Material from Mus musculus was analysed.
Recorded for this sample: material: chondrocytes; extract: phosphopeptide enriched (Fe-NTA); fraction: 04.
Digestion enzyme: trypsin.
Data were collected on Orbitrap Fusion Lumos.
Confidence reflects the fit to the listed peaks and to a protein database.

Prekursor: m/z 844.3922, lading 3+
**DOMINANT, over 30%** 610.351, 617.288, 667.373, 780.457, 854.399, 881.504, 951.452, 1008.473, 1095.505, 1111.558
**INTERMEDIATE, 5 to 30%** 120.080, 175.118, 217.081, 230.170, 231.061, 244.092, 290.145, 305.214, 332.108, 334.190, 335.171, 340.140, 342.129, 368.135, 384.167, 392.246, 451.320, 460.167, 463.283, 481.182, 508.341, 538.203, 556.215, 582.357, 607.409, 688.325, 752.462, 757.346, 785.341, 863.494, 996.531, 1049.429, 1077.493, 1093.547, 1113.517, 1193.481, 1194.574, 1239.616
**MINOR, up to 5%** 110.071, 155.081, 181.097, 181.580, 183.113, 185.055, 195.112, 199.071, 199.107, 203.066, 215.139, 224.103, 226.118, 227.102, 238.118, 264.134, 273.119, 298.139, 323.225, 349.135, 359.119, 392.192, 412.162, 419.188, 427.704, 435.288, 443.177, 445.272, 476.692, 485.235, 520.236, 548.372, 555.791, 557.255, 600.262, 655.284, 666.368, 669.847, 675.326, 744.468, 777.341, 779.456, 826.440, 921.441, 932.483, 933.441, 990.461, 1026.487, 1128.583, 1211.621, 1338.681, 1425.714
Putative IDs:
  [+304.2071]-SAFGLTDDQVSGPPS[+79.9663]APTEDR (prob. 0.99)
Modified residues: a TMTpro tag on the N-terminus and phosphorylation on S15
Calculated mass: 2530.1549 Da
Intensity explained: 79%
Cleavages seen: 19 of 20
Protein's organism: Mus musculus
Order taken from the database: P14-S15
Annotation: 175.118 -> y1 | 290.145 -> y2 | 419.188 -> y3 | 520.236 -> y4 | 617.288 -> y5 | 688.325 -> y6 | 476.692 -> y8++ | 1049.429 -> y9 | 1193.481 -> y11 | 392.246 -> b1 | 463.283 -> b2 | 610.351 -> b3 | 667.373 -> b4 | 780.457 -> b5 | 881.504 -> b6 | 996.531 -> b7 | 1111.558 -> b8 | 1239.616 -> b9 | 1338.681 -> b10 | 1425.714 -> b11 | 273.119 -> y2-NH3 | 600.262 -> y5-NH3 | 757.346 -> y7-H3PO4 | 854.399 -> y8-H3PO4 | 427.704 -> y8-H3PO4++ | 951.452 -> y9-H3PO4 | 1008.473 -> y10-H3PO4 | 1095.505 -> y11-H3PO4 | 1194.574 -> y12-H3PO4 | 445.272 -> b2-H2O | 863.494 -> b6-H2O | 1093.547 -> b8-H2O | 435.288 -> a2 | 582.357 -> a3 | 752.462 -> a5 | 1211.621 -> a9 | 155.081 -> internal GP | 181.097 -> internal PT-H2O | 195.112 -> internal PP | 199.071 -> internal TD-H2O | 199.107 -> internal PT | 203.066 -> internal DD-CO | 215.139 -> internal LT | 217.081 -> internal TD | 231.061 -> internal DD | 244.092 -> internal DQ | 332.108 -> internal TDD | 359.119 -> internal DDQ | 443.177 -> internal PTED | 460.167 -> internal TDDQ | 120.080 -> Imm-F | 305.214 -> intact tag